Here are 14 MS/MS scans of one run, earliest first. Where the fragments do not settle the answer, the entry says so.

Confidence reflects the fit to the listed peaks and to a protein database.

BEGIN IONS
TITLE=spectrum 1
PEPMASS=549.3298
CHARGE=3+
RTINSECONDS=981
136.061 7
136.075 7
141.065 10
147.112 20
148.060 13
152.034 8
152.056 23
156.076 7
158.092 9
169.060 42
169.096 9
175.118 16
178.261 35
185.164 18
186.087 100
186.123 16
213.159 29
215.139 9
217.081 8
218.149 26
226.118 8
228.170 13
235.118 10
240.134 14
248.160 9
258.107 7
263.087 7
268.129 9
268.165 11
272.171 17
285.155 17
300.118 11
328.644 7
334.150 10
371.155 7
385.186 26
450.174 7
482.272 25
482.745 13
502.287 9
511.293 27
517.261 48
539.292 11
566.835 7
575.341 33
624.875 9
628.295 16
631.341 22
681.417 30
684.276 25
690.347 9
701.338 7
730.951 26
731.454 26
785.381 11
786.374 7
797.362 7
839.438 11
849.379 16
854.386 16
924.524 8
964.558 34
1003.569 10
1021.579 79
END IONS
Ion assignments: 147.112 is y1; 158.092 is a2; 169.060 is b2-NH3; 185.164 is internal VL-CO; 186.087 is b2; 213.159 is internal VL; 228.170 is internal VK; 235.118 is internal PH; 248.160 is y2; 268.129 is b3-NH3; 285.155 is b3; 482.272 is y4; 502.287 is y9-H2O^2+; 511.293 is y9^2+; 575.341 is y10^2+; 624.875 is y11^2+; 681.417 is y12^2+; 730.951 is y13^2+; 731.454 is y13^2+ isotope; 924.524 is y8; 1003.569 is y9-H2O; 1021.579 is y9
Leading candidate: GQVLVKPGTVK(cam)PHTK
Estimated confidence: low
Competing matches: GQVLVKPGTVKPH(cam)TK (very low)
Localization is not certain.

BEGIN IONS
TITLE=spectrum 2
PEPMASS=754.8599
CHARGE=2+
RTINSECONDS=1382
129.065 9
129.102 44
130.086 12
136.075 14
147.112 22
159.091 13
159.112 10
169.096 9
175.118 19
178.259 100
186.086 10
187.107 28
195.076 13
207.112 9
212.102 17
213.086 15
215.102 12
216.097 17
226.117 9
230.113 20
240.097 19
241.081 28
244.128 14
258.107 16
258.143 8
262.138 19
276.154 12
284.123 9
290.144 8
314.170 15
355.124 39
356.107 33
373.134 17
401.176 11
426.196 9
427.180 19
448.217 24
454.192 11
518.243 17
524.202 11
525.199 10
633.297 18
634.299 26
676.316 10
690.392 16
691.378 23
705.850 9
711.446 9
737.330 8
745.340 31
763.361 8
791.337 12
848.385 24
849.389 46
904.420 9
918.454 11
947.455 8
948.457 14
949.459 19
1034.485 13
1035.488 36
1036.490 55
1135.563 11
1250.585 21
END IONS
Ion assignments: 129.102 is y1-H2O; 130.086 is y1-NH3; 147.112 is y1; 187.107 is a2; 215.102 is b2; 258.143 is y2-H2O; 276.154 is y2; 518.243 is y4; 676.316 is y6; 791.337 is y7; 904.420 is y8
Leading candidate: VDFDKIDSAP(ox)EEK
Estimated confidence: low

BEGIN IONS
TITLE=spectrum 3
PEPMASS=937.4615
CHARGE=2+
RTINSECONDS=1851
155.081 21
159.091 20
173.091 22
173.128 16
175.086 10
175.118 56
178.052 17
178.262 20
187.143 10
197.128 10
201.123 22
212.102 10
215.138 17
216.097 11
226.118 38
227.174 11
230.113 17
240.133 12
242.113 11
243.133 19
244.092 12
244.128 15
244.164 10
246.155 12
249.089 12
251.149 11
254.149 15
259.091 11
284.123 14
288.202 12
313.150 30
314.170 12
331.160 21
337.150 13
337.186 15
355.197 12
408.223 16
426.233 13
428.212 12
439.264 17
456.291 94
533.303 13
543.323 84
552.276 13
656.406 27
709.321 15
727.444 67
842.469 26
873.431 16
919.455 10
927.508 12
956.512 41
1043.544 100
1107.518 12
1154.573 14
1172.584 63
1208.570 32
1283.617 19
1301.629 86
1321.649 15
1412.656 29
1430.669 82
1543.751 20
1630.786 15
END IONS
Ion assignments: 175.118 is y1; 284.123 is b3-H2O; 533.303 is y5; 552.276 is b5; 919.455 is y9; 1107.518 is y11; 1154.573 is b11; 1208.570 is y12; 1321.649 is y13
Leading candidate: DSVLHITTSEAADGSLTR selected as M+1
Estimated confidence: moderate

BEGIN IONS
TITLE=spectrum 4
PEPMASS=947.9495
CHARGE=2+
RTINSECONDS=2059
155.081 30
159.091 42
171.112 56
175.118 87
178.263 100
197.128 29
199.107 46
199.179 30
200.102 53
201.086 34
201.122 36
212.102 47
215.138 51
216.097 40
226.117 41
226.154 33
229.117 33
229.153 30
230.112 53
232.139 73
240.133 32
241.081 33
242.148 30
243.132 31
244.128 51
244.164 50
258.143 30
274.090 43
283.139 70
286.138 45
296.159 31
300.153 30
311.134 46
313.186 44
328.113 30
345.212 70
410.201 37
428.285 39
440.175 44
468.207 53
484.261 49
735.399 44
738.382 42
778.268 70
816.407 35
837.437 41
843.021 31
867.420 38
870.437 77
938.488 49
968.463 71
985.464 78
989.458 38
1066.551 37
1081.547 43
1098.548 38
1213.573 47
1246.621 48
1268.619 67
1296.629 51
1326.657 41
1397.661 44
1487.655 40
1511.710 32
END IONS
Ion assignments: 159.091 is immonium W; 171.112 is a2; 175.118 is y1; 199.107 is b2; 232.139 is y2; 837.437 is y7; 938.488 is y8; 1066.551 is y9; 1268.619 is y10; 1397.661 is y11; 1511.710 is y12
Leading candidate: TPNANEW(ox)QTYTLIDGR
Estimated confidence: high

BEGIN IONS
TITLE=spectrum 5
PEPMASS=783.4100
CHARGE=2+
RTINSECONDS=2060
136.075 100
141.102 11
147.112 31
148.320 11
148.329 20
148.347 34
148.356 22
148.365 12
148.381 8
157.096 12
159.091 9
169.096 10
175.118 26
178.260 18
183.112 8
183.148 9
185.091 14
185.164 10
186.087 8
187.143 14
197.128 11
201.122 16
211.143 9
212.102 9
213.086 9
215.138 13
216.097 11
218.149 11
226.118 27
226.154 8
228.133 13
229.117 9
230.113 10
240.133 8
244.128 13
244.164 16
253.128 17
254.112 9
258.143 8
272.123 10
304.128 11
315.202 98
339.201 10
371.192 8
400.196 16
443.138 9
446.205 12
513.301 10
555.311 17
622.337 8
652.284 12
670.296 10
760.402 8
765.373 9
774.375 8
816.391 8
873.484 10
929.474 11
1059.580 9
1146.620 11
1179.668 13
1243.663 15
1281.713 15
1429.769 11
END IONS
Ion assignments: 136.075 is immonium Y; 147.112 is y1; 201.122 is y2-NH3; 218.149 is y2; 254.112 is internal PSS-H2O; 272.123 is internal PSS; 304.128 is b3-H2O; 315.202 is y3; 371.192 is internal PSSV; 446.205 is internal LM(ox)NA; 622.337 is y12^2+; 760.402 is y7; 873.484 is y8; 1059.580 is y10; 1146.620 is y11; 1179.668 is y12-CH4SO; 1243.663 is y12; 1429.769 is y14-CH4SO
Leading candidate: ASYPSSVLM(ox)NAIPAK selected as M+1
Estimated confidence: very high

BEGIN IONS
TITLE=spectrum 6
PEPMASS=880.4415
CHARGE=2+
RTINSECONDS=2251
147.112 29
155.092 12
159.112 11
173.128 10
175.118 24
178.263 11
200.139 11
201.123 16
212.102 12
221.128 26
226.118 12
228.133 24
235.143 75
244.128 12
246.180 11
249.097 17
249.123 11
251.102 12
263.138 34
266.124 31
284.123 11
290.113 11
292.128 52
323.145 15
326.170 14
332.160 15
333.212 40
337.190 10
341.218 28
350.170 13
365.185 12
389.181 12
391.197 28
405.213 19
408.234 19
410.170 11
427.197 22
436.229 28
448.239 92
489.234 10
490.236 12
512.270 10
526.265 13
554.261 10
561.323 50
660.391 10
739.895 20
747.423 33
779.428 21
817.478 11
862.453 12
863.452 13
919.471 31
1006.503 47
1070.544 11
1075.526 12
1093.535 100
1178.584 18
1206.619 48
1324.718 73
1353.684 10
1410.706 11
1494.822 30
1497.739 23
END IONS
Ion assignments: 147.112 is y1; 173.128 is internal LS-CO; 201.123 is internal LS; 235.143 is a2; 246.180 is y2; 251.102 is internal YS; 263.138 is b2; 292.128 is internal SGF; 332.160 is b3-H2O; 333.212 is y3; 350.170 is b3; 389.181 is b4-H2O; 405.213 is internal SGFL; 448.239 is y4; 526.265 is a5; 554.261 is b5; 561.323 is y5; 660.391 is y6; 747.423 is y7; 862.453 is y8; 863.452 is y8 isotope; 919.471 is y9; 1006.503 is y10; 1075.526 is y11-H2O; 1093.535 is y11; 1206.619 is y12; 1353.684 is y13; 1410.706 is y14; 1497.739 is y15
Leading candidate: VYSGFLSSGDSVIN(deam)SVK
Estimated confidence: very high

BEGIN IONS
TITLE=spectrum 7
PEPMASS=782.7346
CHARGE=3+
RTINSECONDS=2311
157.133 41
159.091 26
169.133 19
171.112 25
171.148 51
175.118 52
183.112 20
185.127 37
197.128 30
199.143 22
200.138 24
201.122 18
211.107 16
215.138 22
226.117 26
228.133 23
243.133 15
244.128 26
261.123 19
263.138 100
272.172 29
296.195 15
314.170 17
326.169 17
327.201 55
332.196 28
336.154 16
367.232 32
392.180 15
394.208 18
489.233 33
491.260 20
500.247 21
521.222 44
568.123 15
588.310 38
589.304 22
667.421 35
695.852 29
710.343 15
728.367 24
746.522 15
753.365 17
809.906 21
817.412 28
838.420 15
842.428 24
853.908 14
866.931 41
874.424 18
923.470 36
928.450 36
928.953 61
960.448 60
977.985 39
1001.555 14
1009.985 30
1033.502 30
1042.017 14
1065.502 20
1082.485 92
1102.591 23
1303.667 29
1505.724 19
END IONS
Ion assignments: 171.148 is a2; 175.118 is y1; 199.143 is b2; 327.201 is b3; 589.304 is y4; 695.852 is y11^2+; 809.906 is y13^2+; 817.412 is y6; 842.428 is y14-CH4SO^2+; 874.424 is y14^2+; 928.450 is y16-CH4SO^2+; 928.953 is y16-CH4SO^2+ isotope; 960.448 is y16^2+; 977.985 is y17-CH4SO^2+; 1009.985 is y17^2+; 1065.502 is y18-NH3^2+
Leading candidate: VVQVGDEVEVM(ox)VLDIDEERR selected as M+1
Estimated confidence: high

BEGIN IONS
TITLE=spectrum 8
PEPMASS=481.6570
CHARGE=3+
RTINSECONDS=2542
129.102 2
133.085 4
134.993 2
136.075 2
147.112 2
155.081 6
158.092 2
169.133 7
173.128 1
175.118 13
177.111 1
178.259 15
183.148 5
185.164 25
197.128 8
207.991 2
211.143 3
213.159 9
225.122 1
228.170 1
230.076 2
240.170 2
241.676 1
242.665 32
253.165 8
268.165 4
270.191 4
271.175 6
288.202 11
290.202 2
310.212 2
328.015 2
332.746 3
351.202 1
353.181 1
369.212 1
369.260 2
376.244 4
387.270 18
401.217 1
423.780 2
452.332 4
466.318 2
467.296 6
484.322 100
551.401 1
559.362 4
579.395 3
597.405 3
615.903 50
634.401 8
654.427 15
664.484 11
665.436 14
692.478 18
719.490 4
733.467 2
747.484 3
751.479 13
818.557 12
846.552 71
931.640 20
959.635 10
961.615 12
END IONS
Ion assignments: 155.081 is internal PG; 158.092 is y1-NH3; 169.133 is internal PV-CO; 175.118 is y1; 183.148 is internal PL-CO; 185.164 is a2; 197.128 is internal PV; 211.143 is internal PL; 213.159 is b2; 241.676 is b4^2+; 242.665 is y4^2+; 268.165 is internal LPG; 270.191 is y2-H2O; 271.175 is y2-NH3; 288.202 is y2; 290.202 is b5^2+; 310.212 is internal LPV; 369.260 is y3-H2O; 376.244 is y7^2+; 387.270 is y3; 423.780 is b8^2+; 467.296 is y4-NH3; 484.322 is y4; 551.401 is a5; 579.395 is b5; 597.405 is y5; 615.903 is y11^2+; 654.427 is y6; 664.484 is a6; 665.436 is y12^2+; 692.478 is b6; 751.479 is y7; 818.557 is a8; 846.552 is b8; 931.640 is a9; 959.635 is b9; 961.615 is y9
Leading candidate: LVVR(me)PLPGLPVIR
Estimated confidence: moderate

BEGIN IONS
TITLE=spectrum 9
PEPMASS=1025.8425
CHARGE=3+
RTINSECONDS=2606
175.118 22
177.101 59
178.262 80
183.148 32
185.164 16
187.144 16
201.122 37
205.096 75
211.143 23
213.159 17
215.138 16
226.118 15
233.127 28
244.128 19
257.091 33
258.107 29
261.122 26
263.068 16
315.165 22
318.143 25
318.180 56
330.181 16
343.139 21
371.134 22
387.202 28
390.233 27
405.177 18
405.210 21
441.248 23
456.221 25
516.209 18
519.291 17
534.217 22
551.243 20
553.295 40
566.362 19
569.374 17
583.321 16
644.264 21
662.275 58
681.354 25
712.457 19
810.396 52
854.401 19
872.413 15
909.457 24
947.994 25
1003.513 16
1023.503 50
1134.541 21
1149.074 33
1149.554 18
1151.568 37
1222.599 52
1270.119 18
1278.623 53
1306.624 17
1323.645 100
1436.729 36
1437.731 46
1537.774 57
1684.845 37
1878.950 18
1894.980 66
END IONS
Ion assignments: 177.101 is a2; 183.148 is internal PL-CO; 187.144 is internal TI-CO; 201.122 is internal LS; 205.096 is b2; 211.143 is internal PL; 215.138 is internal TI; 226.118 is internal QP; 233.127 is internal PY-CO; 244.128 is y2-H2O; 258.107 is internal EQ; 261.122 is internal PY; 315.165 is internal LSN; 318.143 is internal PYG; 318.180 is b3; 387.202 is b4-H2O; 390.233 is y3; 405.177 is internal PYGS; 405.210 is b4; 534.217 is internal PYGSE; 553.295 is y4; 662.275 is internal PYGSEQ; 681.354 is y5; 810.396 is y6; 909.457 is y7; 947.994 is y16^2+; 1003.513 is y17-NH3^2+; 1023.503 is y8; 1134.541 is y9-NH3; 1151.568 is y9; 1222.599 is y10; 1270.119 is y22-NH3^2+; 1278.623 is y22^2+; 1306.624 is y11-NH3; 1323.645 is y11; 1436.729 is y12; 1437.731 is y12 isotope; 1537.774 is y13; 1684.845 is y14; 1894.980 is y16
Leading candidate: GFLSNPYGSEQPLFTITAQNVEQYKDK selected as M+1
Estimated confidence: very high

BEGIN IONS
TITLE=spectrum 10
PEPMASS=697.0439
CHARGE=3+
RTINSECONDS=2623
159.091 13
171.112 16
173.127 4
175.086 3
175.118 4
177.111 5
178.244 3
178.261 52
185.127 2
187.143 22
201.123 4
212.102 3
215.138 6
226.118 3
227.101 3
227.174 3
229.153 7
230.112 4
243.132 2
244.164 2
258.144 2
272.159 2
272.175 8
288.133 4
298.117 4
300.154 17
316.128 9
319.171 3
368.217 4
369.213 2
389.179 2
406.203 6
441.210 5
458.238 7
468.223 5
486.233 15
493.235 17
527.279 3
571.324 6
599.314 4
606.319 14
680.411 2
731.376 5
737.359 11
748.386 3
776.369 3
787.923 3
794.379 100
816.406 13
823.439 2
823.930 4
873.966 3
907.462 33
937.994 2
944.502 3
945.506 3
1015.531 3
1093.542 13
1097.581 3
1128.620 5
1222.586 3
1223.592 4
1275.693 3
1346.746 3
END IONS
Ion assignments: none made
Leading candidate: unassigned

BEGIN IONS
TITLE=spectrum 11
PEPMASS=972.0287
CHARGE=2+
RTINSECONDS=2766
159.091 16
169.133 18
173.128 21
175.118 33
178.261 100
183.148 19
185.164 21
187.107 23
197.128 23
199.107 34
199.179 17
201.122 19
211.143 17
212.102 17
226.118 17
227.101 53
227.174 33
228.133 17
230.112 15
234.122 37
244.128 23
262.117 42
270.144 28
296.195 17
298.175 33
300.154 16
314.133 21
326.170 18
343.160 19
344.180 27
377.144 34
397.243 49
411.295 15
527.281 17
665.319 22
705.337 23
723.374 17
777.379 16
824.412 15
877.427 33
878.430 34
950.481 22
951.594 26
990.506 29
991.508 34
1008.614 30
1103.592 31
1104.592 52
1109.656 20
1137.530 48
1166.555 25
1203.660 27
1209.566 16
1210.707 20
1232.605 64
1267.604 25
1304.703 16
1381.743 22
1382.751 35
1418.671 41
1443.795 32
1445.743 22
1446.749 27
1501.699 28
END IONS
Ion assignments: 175.118 is y1; 199.179 is a2; 227.174 is b2; 411.295 is b4; 665.319 is y6; 1232.605 is y11; 1418.671 is y13
Leading candidate: LLLAIGEPELLDTSTNSR selected as M+1
Estimated confidence: moderate

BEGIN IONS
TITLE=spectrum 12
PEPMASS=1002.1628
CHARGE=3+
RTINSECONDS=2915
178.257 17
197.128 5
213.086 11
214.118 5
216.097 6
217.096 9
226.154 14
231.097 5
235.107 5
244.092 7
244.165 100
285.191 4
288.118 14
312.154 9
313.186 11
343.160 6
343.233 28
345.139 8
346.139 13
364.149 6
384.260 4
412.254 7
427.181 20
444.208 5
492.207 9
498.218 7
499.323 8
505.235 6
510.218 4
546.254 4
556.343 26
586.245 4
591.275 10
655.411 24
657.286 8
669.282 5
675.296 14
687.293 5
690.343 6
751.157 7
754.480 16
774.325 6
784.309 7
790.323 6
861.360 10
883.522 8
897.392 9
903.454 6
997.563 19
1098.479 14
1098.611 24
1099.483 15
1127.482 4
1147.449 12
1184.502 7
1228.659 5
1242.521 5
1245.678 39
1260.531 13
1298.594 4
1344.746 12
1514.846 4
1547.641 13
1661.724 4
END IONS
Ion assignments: 197.128 is internal VP; 213.086 is internal PD; 214.118 is internal VGG; 216.097 is internal TN; 217.096 is b2-H2O; 226.154 is y2-H2O; 231.097 is internal TE; 235.107 is b2; 244.092 is internal NE; 244.165 is y2; 288.118 is internal TEG; 312.154 is internal PDV; 313.186 is internal VVGG; 343.160 is internal NEV; 343.233 is y3; 345.139 is internal TNE; 346.139 is b3-H2O; 364.149 is b3; 427.181 is internal PDVD; 444.208 is internal TNEV; 492.207 is internal FTNE; 498.218 is internal PDVDA; 499.323 is y5; 556.343 is y6; 655.411 is y7; 657.286 is b6-H2O; 675.296 is b6; 754.480 is y8; 790.323 is b7; 861.360 is b8; 883.522 is y9; 997.563 is y10; 1098.611 is y11; 1147.449 is b11; 1228.659 is y12-NH3; 1242.521 is b12-H2O; 1245.678 is y12; 1260.531 is b12; 1344.746 is y13; 1514.846 is y15; 1547.641 is b15
Leading candidate: FSEPDVDAN(deam)GNITEGLVFTNEVVGGVVPK
Estimated confidence: moderate
Competing matches: FSEPDVDANGN(deam)ITEGLVFTNEVVGGVVPK (very low)
Localization is not certain.

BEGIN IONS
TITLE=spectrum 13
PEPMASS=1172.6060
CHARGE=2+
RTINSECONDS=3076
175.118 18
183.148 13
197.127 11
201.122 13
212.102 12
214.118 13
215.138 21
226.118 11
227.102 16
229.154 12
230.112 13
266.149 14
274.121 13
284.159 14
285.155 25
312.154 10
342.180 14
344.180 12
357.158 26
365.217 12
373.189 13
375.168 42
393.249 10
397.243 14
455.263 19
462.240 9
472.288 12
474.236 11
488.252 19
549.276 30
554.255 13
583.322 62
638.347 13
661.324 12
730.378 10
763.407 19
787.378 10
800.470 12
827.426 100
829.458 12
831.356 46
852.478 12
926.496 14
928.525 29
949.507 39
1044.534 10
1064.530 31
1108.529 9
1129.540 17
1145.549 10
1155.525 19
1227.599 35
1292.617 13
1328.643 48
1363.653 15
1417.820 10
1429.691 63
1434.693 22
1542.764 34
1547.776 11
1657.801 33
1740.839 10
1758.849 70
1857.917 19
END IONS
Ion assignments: 175.118 is y1; 214.118 is b2; 285.155 is b3; 661.324 is y6; 1145.549 is y11; 1292.617 is y12; 1363.653 is y13; 1434.693 is y14; 1547.776 is y15
Leading candidate: VNAISPDVIAAFNAALDQATADR selected as M+1
Estimated confidence: high

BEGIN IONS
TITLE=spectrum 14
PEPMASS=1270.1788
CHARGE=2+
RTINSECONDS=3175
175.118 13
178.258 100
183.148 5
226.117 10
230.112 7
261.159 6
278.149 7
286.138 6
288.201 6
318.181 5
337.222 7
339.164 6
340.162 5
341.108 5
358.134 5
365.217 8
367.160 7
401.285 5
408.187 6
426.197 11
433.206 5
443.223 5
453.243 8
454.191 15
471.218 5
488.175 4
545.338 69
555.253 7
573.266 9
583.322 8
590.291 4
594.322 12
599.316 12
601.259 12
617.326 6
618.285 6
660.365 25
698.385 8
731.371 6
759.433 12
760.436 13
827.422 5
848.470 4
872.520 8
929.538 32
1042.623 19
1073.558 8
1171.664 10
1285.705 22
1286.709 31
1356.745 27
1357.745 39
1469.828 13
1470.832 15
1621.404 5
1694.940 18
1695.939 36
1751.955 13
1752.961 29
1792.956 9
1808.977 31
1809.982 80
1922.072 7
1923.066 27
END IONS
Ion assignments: 175.118 is y1; 286.138 is internal N(deam)GL; 288.201 is y2; 318.181 is internal GLF; 340.162 is internal GGPQ; 341.108 is b4-NH3; 358.134 is b4; 401.285 is y3; 433.206 is internal N(deam)GLF; 443.223 is a5; 454.191 is b5-NH3; 471.218 is b5; 545.338 is y5; 590.291 is a6; 601.259 is b6-NH3; 618.285 is b6; 660.365 is y6; 731.371 is b7; 759.433 is y7; 872.520 is y8; 929.538 is y9; 1042.623 is y10; 1171.664 is y11; 1285.705 is y12; 1286.709 is y12 isotope; 1356.745 is y13; 1357.745 is y13 isotope; 1469.828 is y14; 1470.832 is y14 isotope; 1694.940 is y16; 1695.939 is y16 isotope; 1751.955 is y17; 1808.977 is y18; 1922.072 is y19
Leading candidate: NAN(deam)GLFLGGPQLANELGLVDGSLLR
Estimated confidence: high

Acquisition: Proteolysis was carried out with trypsin. Acquired on Orbitrap Fusion Lumos with HCD.